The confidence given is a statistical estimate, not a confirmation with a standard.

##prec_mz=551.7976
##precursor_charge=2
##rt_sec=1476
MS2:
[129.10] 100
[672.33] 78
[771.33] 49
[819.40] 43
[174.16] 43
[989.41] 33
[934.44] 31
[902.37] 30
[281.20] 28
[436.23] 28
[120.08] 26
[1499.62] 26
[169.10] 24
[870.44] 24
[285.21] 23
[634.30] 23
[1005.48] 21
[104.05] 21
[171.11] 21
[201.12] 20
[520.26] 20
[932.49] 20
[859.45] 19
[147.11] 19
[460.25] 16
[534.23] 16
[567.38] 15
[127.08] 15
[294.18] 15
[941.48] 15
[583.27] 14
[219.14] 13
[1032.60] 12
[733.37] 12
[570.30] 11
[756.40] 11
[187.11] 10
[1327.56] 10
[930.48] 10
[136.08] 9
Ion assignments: 460.25 y4 | 672.33 y6 +PD | 819.40 y7 +F | 932.49 y8 +I | 171.11 b2 +AV | 120.08 Imm-F
Matches:
* AVIFPDTSPR (high, 85%)
Modifications: none
Chemical formula: C50H79N13O15
Theoretical neutral mass: 1101.5819 Da
Precursor mass error: -1.1 ppm
Intensity explained: 21%
Bonds covered: 4 of 9
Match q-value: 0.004
Specificity: one end was not made by the enzyme

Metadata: Digest: trypsin.